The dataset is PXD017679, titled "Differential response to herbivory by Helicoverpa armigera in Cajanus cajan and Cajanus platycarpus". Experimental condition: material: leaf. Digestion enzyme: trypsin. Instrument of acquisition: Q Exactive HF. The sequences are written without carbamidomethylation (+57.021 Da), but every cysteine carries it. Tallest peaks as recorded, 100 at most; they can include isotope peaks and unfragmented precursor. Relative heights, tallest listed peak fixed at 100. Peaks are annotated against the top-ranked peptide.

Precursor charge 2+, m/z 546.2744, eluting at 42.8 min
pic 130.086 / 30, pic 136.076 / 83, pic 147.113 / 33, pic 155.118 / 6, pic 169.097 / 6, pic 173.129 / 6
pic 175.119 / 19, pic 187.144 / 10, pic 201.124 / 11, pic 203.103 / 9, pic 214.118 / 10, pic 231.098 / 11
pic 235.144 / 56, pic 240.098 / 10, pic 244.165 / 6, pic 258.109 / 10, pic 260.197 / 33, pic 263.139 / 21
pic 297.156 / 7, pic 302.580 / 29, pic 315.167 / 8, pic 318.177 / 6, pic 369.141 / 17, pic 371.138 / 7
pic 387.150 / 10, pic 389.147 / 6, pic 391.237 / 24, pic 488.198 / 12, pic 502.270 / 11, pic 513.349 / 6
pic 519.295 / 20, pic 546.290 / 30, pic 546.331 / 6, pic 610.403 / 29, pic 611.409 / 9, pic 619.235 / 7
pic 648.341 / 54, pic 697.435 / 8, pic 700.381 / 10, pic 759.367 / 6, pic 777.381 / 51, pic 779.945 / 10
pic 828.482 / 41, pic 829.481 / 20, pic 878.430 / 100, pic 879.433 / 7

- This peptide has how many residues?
  10 residues long.

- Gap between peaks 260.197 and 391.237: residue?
  Taking the difference yields 131.040, in agreement with methionine (M), residue mass 131.040.

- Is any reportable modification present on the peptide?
  No reportable modification.

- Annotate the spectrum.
    130.086 y1-NH3
  147.113 y1
  173.129 internal VT-CO
  201.124 internal VT
  203.103 internal TE-CO
  214.118 b3
  231.098 internal TE
  240.098 internal EQ-H2O
  258.109 internal EQ
  260.197 y2
  297.156 b4-H2O
  315.167 b4
  369.141 internal EEQ-H2O
  371.138 internal EQM-H2O
  387.150 internal EEQ
  389.147 internal EQM
  391.237 y3
  488.198 internal TEEQ
  502.270 y4-NH3
  519.295 y4
  648.341 y5
  759.367 y6-H2O
  777.381 y6
  878.430 y7
  879.433 y7 iso1

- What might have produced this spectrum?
  GGVTEEQMLK, near certain

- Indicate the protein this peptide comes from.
  Anthranilate phosphoribosyltransferase (KK1_003568, A0A151SRD3), residues 337 to 346.